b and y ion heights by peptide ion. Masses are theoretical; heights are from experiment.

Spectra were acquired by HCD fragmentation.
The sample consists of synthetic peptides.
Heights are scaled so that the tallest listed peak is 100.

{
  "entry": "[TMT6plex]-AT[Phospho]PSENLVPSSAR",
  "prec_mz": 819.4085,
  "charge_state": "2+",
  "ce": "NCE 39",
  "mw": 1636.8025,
  "msms": {"175.119": [34, "y1+"],"246.156": [6, "y2+"],"301.207": [40, "b1+"],"333.188": [3, "y3+"],"420.220": [2, "y4+"],"482.221": [13, "b2+"],"517.273": [50, "y5+"],"616.341": [11, "y6+"],"729.425": [9, "y7+"],"843.468": [19, "y8+"],"909.392": [4, "b6+"],"972.511": [5, "y9+"],"1059.543": [7, "y10+"],"1121.544": [4, "b8+"],"1156.596": [100, "y11+"]}
}

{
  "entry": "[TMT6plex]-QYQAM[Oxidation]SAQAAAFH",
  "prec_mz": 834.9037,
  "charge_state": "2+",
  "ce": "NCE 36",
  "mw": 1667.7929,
  "msms": {"156.077": [100, "y1+"],"303.145": [33, "y2+"],"358.180": [1, "y7++"],"358.229": [16, "b1+"],"374.182": [11, "y3+"],"445.219": [6, "y4+"],"516.257": [4, "y5+"],"521.292": [10, "b2+"],"649.351": [18, "b3+"],"715.352": [1, "y7+"],"720.388": [21, "b4+"],"802.384": [1, "y8+"],"867.423": [7, "b5+"],"954.455": [3, "b6+"],"1025.492": [6, "b7+"],"1153.551": [3, "b8+"],"1224.588": [2, "b9+"],"1295.625": [2, "b10+"],"1366.662": [2, "b11+"]}
}

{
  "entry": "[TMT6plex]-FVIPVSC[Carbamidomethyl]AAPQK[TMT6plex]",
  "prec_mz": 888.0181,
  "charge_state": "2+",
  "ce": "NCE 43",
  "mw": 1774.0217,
  "msms": {"376.276": [28, "y1+"],"377.239": [100, "b1+"],"476.307": [94, "b2+"],"504.334": [6, "y2+"],"589.391": [39, "b3+"],"601.387": [68, "y3+"],"672.424": [13, "y4+"],"686.444": [1, "b4+"],"743.461": [4, "y5+"],"785.512": [3, "b5+"],"872.544": [1, "b6+"],"903.492": [3, "y6+"],"990.524": [4, "y7+"],"1032.575": [1, "b7+"],"1103.612": [2, "b8+"],"1174.649": [1, "b9+"],"1186.645": [7, "y9+"]}
}

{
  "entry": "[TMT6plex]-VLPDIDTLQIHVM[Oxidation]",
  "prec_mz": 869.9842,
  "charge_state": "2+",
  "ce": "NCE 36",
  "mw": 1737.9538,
  "msms": {"166.053": [7, "y1+"],"265.122": [23, "y2+"],"329.239": [96, "b1+"],"402.181": [67, "y3+"],"442.323": [100, "b2+"],"515.265": [11, "y4+"],"539.375": [1, "b3+"],"643.323": [3, "y5+"],"654.402": [54, "b4+"],"737.927": [15, "b11++"],"756.407": [1, "y6+"],"767.486": [20, "b5+"],"787.461": [4, "b12++"],"857.455": [2, "y7+"],"882.513": [40, "b6+"],"983.561": [32, "b7+"],"1085.566": [1, "y9+"],"1096.645": [22, "b8+"],"1224.704": [36, "b9+"],"1297.646": [2, "y11+"],"1337.788": [15, "b10+"]}
}

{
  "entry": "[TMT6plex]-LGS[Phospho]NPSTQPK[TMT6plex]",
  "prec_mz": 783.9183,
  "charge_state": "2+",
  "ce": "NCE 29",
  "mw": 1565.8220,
  "msms": {"343.254": [21, "b1+"],"376.276": [9, "y1+"],"400.276": [13, "b2+"],"443.763": [2, "y6++"],"473.328": [100, "y2+"],"567.274": [2, "b3+"],"601.387": [12, "y3+"],"681.317": [10, "b4+"],"702.435": [8, "y4+"],"789.467": [5, "y5+"],"886.520": [37, "y6+"],"1000.562": [20, "y7+"],"1094.508": [5, "b8+"]}
}

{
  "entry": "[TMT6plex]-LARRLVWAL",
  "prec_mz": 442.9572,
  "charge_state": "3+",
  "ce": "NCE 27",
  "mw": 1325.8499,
  "msms": {"132.102": [100, "y1+"],"203.139": [27, "y2+"],"285.700": [9, "b3++"],"343.254": [27, "b1+"],"363.750": [27, "b4++"],"469.827": [27, "b6++"],"562.866": [45, "b7++"],"598.385": [100, "b8++"]}
}

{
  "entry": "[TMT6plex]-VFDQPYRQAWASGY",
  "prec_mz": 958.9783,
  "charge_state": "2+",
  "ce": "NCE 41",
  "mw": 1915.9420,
  "msms": {"182.081": [19, "y1+"],"239.103": [16, "y2+"],"326.135": [4, "y3+"],"329.239": [62, "b1+"],"397.172": [2, "y4+"],"476.307": [18, "b2+"],"568.309": [11, "b7++"],"591.334": [100, "b3+"],"632.338": [6, "b8++"],"667.856": [3, "b9++"],"719.393": [57, "b4+"],"760.896": [4, "b10++"],"796.415": [3, "b11++"],"816.445": [3, "b5+"],"938.448": [4, "y8+"],"979.509": [8, "b6+"],"1101.511": [3, "y9+"],"1135.610": [3, "b7+"],"1198.564": [10, "y10+"],"1326.623": [15, "y11+"]}
}

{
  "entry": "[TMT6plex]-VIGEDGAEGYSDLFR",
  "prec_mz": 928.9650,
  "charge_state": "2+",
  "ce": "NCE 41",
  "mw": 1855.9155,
  "msms": {"175.119": [85, "y1+"],"322.187": [11, "y2+"],"329.239": [100, "b1+"],"435.271": [95, "y3+"],"442.323": [27, "b2+"],"499.344": [12, "b3+"],"550.298": [8, "y4+"],"628.387": [16, "b4+"],"637.330": [4, "y5+"],"743.414": [30, "b5+"],"800.435": [23, "b6+"],"857.415": [29, "y7+"],"871.472": [20, "b7+"],"986.458": [4, "y8+"],"1000.515": [15, "b8+"],"1057.536": [18, "b9+"],"1114.516": [56, "y10+"],"1229.543": [7, "y11+"],"1358.586": [3, "y12+"],"1415.607": [12, "y13+"],"1422.659": [7, "b12+"],"1528.691": [9, "y14+"]}
}

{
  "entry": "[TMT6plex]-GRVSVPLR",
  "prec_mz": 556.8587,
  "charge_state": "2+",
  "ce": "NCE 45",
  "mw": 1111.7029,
  "msms": {"175.119": [100, "y1+"],"287.192": [2, "b1+"],"288.203": [6, "y2+"],"315.200": [4, "b4++"],"385.256": [7, "y3+"],"413.261": [6, "b6++"],"443.293": [5, "b2+"],"484.324": [3, "y4+"],"571.356": [4, "y5+"],"629.393": [3, "b4+"],"670.425": [5, "y6+"]}
}

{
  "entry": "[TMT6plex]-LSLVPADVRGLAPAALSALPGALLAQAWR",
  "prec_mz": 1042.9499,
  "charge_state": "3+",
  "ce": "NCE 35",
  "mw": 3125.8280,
  "msms": {"175.119": [9, "y1+"],"343.254": [15, "b1+"],"361.198": [2, "y2+"],"430.286": [12, "b2+"],"432.235": [1, "y3+"],"493.283": [1, "y9++"],"541.809": [2, "y10++"],"543.370": [20, "b3+"],"560.294": [2, "y4+"],"590.866": [3, "b9++"],"619.377": [1, "b10++"],"631.331": [3, "y5+"],"642.439": [35, "b4+"],"711.438": [3, "b12++"],"744.415": [3, "y6+"],"795.482": [4, "b14++"],"810.529": [1, "b6+"],"831.001": [7, "b15++"],"857.499": [3, "y7+"],"887.543": [5, "b16++"],"925.556": [29, "b7+"],"931.059": [10, "b17++"],"966.578": [20, "b18++"],"985.558": [5, "y9+"],"1023.120": [22, "b19++"],"1024.624": [3, "b8+"],"1052.113": [1, "y21++"],"1082.611": [36, "y10+"],"1101.647": [100, "y22++"],"1135.675": [3, "b22++"],"1159.161": [1, "y23++"],"1192.217": [5, "b23++"],"1194.679": [1, "y24++"],"1195.695": [5, "y11+"],"1243.206": [28, "y25++"],"1248.759": [2, "b24++"],"1266.732": [4, "y12+"],"1284.278": [1, "b25++"],"1292.740": [8, "y26++"],"1349.282": [5, "y27++"],"1353.764": [7, "y13+"],"1392.798": [14, "y28++"],"1421.868": [1, "b12+"],"1466.848": [2, "y14+"],"1476.865": [2, "b28++"],"1537.885": [2, "y15+"],"1705.975": [5, "y17+"],"1777.012": [1, "y18+"],"1947.117": [1, "y20+"]}
}

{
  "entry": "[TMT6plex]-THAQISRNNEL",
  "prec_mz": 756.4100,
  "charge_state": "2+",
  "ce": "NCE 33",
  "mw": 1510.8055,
  "msms": {"331.218": [50, "b1+"],"468.277": [30, "b2+"],"512.298": [22, "b7++"],"539.314": [24, "b3+"],"569.320": [14, "b8++"],"591.305": [16, "y10++"],"626.341": [19, "b9++"],"667.372": [30, "b4+"],"690.863": [100, "b10++"],"732.363": [21, "y6+"],"780.457": [24, "b5+"],"845.448": [14, "y7+"],"867.489": [9, "b6+"],"973.506": [25, "y8+"],"1044.543": [35, "y9+"],"1181.602": [44, "y10+"]}
}